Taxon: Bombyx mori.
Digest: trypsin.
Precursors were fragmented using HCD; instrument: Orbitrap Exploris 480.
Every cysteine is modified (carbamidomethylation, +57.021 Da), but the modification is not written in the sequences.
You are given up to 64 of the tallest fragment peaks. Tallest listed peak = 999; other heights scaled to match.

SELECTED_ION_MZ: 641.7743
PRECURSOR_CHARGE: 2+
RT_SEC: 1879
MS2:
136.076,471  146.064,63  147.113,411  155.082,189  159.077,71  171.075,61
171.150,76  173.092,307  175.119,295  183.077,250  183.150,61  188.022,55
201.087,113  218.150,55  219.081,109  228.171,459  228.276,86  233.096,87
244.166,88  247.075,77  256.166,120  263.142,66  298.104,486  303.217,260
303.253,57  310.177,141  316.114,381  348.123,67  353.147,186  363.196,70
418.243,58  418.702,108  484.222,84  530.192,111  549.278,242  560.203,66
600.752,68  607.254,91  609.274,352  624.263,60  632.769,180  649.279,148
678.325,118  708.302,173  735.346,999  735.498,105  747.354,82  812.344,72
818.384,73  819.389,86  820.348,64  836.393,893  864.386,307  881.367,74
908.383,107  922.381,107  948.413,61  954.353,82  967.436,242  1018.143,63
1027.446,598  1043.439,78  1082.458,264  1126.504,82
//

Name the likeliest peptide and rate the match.
EADMTGEMDRK, 99%

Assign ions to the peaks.
y6 (735.346); y7 (836.393); b3-H2O (298.104); y1 (147.113); b3 (316.114); a2 (173.092); y9 (1082.458); y2 (303.217); b2-H2O (183.077); y8 (967.436); y4 (549.278); precursor-H2O^2 (632.769); y5 (678.325); b2 (201.087); b5-H2O (530.192); internal DM-CO (219.081); y7^2 (418.702); internal MT (233.096); y8^2 (484.222); internal DM (247.075); y7-H2O (818.384); internal TG (159.077); internal DMT (348.123); b10-NH3^2 (560.203); y3 (418.243)